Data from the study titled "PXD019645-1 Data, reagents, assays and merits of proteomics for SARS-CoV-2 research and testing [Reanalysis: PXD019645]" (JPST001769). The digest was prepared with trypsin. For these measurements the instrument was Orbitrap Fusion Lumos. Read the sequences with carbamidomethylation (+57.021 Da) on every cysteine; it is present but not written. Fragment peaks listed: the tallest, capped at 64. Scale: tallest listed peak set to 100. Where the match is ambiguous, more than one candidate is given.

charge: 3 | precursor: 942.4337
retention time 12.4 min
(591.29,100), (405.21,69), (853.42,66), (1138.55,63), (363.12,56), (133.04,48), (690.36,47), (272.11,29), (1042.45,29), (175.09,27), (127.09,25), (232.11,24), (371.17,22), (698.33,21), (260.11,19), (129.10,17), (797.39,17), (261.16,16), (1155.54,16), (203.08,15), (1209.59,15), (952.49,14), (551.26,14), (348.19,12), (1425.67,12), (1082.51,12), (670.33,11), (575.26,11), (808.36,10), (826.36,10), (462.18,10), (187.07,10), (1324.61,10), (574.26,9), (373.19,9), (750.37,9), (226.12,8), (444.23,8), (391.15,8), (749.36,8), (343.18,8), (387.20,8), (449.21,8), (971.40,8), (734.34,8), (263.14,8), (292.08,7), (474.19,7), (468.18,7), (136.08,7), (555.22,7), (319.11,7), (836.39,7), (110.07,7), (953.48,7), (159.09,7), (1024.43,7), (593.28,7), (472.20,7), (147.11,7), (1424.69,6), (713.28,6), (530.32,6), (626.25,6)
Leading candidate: AMCVLAGSDHSASLTDAGEVYVWGSNK
Conf.: high, 99%
Runners-up: nothing close
Modified residues: only the fixed ones
Calculated mass: 2824.2796 Da
Precursor mass error: -0.1 ppm
Neutral mass: 2824.279 Da
Identified fragments:
- imm H, 110.07
- y1-H2O, 129.10
- imm C(cam), 133.04
- imm Y, 136.08
- y1, 147.11
- imm W, 159.09
- a2, 175.09
- int(DA), 187.07
- b2, 203.08
- int(CV-CO), 232.11
- int(CV), 260.11
- y2, 261.16
- int(VY), 263.14
- int(MC), 292.08
- int(VWG), 343.18
- y3, 348.19
- b3, 363.12
- int(CVL), 373.19
- y4-H2O, 387.20
- int(MCV), 391.15
- y4, 405.21
- int(CVLA), 444.23
- b4, 462.18
- y5-NH3, 574.26
- b5, 575.26
- y5, 591.29
- y6, 690.36
- y7-NH3, 836.39
- y7, 853.42
- y8, 952.49
- b10-H2O, 1024.43
- b10, 1042.45
- y10, 1138.55
- y11, 1209.59
- y12, 1324.61
- y13, 1425.67